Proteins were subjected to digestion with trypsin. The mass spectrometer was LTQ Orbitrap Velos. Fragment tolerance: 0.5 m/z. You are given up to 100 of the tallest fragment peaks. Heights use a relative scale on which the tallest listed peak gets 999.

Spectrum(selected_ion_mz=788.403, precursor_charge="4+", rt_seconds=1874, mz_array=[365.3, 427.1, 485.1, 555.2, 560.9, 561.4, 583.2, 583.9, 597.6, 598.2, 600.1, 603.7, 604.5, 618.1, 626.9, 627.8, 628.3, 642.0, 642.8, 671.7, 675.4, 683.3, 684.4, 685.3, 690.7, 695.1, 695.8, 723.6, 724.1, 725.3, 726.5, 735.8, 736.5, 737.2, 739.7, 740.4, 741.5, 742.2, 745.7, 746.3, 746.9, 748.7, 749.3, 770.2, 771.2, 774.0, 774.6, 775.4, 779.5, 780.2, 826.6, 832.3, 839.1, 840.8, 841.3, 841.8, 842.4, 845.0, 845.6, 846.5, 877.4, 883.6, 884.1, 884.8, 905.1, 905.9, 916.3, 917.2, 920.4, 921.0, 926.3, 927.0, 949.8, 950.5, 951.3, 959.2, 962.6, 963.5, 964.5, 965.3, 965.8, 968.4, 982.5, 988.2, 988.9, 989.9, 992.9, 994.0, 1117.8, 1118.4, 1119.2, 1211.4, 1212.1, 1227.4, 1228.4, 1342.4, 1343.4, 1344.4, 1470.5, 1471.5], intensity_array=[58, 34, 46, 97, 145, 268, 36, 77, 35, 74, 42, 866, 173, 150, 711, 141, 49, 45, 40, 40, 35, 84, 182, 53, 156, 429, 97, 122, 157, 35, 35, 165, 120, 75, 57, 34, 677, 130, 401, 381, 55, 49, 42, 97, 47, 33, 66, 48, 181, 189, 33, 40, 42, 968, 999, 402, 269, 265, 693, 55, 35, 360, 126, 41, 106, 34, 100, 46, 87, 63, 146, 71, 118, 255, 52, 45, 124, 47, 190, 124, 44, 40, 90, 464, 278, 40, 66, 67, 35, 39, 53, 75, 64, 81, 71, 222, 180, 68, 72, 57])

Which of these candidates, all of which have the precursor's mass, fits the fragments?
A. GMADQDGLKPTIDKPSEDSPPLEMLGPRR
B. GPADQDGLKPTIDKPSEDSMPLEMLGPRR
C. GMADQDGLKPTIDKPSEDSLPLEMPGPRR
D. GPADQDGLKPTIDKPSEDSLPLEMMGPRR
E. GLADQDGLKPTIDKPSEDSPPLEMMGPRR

GMADQDGLKPTIDKPSEDSPPLEMLGPRR, candidate A. The matched b and y ions number 32 for A, 10 for B, 30 for C, 9 for D and 14 for E.

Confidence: 99%
Explained peaks:
603.7,y16 3+
626.9,y11 2+
675.4,b7
684.4,y12 2+
695.1,b20 3+
735.8,b14 2+
745.7,y20 3+
770.2,b8-H2O
771.2,b8-H2O isotope
841.3,y15 2+
883.6,y24 3+ or b17-H2O 2+
905.1,y16 2+
916.3,b9
917.2,b9 isotope
926.3,y25 3+
949.8,b18 2+
962.6,y17 2+
964.5,y26 3+
988.2,y27 3+
1227.4,b12
1228.4,b12 isotope